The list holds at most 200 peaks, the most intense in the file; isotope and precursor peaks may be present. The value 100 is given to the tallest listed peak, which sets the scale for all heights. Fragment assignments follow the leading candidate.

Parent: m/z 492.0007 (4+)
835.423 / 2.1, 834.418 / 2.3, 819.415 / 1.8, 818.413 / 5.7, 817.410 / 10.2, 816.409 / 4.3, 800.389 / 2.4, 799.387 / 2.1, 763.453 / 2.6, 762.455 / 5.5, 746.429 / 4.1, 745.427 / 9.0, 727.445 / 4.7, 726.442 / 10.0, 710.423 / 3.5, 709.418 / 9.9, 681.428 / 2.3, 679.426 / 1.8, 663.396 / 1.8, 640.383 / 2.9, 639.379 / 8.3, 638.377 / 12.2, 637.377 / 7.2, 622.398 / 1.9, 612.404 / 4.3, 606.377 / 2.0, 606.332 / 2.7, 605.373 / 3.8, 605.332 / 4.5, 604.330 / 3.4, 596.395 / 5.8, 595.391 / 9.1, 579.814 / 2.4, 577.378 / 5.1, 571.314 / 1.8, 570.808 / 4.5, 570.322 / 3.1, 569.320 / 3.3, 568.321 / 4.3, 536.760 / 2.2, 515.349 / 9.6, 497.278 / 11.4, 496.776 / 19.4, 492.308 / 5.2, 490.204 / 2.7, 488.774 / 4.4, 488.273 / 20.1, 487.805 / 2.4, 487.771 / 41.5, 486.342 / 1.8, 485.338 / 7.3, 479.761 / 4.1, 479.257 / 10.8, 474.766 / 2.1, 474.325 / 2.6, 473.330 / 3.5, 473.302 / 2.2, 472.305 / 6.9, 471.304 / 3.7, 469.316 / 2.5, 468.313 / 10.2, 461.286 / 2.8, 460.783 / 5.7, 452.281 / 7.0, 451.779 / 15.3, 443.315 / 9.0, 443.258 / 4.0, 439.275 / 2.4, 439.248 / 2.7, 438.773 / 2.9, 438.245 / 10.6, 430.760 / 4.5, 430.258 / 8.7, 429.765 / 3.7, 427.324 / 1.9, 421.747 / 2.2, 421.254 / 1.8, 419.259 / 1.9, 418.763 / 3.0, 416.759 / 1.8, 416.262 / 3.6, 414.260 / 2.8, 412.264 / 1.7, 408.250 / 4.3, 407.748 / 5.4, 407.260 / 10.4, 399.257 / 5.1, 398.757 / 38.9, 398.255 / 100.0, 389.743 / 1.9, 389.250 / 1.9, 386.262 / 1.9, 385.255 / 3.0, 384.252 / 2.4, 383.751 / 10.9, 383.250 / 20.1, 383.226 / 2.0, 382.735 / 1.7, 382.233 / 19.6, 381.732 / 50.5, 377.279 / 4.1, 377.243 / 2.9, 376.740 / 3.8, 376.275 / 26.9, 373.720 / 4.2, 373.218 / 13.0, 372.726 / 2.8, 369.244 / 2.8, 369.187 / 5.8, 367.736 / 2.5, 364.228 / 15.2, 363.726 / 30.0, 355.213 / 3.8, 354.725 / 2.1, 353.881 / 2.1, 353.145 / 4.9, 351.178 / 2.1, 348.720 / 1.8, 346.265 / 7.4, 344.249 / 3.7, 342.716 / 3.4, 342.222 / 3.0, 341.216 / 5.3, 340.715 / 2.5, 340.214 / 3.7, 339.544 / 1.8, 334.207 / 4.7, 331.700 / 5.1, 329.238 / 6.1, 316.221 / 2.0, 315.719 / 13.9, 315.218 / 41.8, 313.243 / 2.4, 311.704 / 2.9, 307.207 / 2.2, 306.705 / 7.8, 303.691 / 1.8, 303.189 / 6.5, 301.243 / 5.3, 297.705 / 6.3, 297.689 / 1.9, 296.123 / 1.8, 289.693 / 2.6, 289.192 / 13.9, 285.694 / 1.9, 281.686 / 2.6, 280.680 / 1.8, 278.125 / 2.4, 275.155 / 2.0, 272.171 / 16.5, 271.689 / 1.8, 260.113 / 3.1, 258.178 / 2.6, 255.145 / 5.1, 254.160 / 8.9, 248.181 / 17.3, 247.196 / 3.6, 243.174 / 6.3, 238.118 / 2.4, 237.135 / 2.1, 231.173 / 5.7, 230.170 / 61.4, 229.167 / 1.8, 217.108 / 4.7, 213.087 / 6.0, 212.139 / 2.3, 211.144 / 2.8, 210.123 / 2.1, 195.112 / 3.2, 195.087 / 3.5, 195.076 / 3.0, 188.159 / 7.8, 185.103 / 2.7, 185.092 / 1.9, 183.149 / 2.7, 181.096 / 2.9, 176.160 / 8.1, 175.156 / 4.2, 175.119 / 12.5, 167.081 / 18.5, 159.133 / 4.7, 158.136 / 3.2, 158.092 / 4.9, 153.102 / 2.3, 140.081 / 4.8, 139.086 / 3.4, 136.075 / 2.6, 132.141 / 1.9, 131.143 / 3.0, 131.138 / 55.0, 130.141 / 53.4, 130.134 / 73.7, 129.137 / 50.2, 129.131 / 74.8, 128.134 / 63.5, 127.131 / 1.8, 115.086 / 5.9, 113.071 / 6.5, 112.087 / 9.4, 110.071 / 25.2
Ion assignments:
mz,ion
110.071,imm. H
112.087,imm. R-NH3
127.131,tag reporter
128.134,tag reporter
129.131,tag reporter
129.137,tag reporter
130.134,tag reporter
130.141,tag reporter
131.138,tag reporter
131.143,tag reporter
132.141,tag reporter M+1
185.092,internal PD-CO
195.087,internal HG
213.087,internal PD
230.170,tag ion
231.173,tag ion M+1
243.174,b2++
254.160,internal PR
258.178,y2-NH3++
301.243,a1+
303.189,b3-NH3++
303.691,b3-NH3++ M+1
306.705,y3-NH3++
307.207,y3-NH3++ M+1
311.704,b3++
315.218,y3++
315.719,y3++ M+1
316.221,y3++ M+2
329.238,b1+
331.700,b4-NH3++
340.214,b4++
340.715,b4++ M+1
369.187,y7+++
376.275,y1+
377.279,y1+ M+1
381.732,b5-H3PO4++
382.233,b5-H3PO4++ M+1
382.735,b5-H3PO4++ M+2
398.255,y5-H3PO4++
398.757,y5-H3PO4++ M+1
399.257,y5-H3PO4++ M+2
430.258,b6-H3PO4++
430.760,b6-H3PO4++ M+1
468.313,b2-NH3+
469.316,b2-NH3+ M+1
485.338,b2+
486.342,b2+ M+1
487.771,b7-H3PO4++
488.273,b7-H3PO4++ M+1
488.774,b7-H3PO4++ M+2
515.349,y2-NH3+
536.760,b7++
605.373,b3-NH3+
606.377,b3-NH3+ M+1
612.404,y3-NH3+
622.398,b3+
679.426,b4+
762.455,b5-H3PO4+
763.453,b5-H3PO4+ M+1
ID: (tmt)-VRHGT(ph)PDPS(ph)PRK(tmt)
Estimated probability: 99%
Mods: a TMT 6/10/11-plex tag on the N-terminus, phosphorylation on T5, phosphorylation on S9 and a TMT 6/10/11-plex tag on K12 | Molecular formula: C73[13C]8H137N23[15N]2O27P2 | Precursor error: -3.2 ppm | Measured neutral mass: 1963.974 Da | Stretches of unproven order: P6-D7, P8-S9, P10-R11

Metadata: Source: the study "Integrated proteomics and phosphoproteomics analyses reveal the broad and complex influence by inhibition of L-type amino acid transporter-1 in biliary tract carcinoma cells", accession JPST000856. Sample origin: Homo sapiens. Experimental condition: strain: KKU-213; material: biliary tract cancer cells; extract: IMAC phosphopeptide enrichment. The proteins were cleaved with trypsin. Spectra from Q Exactive.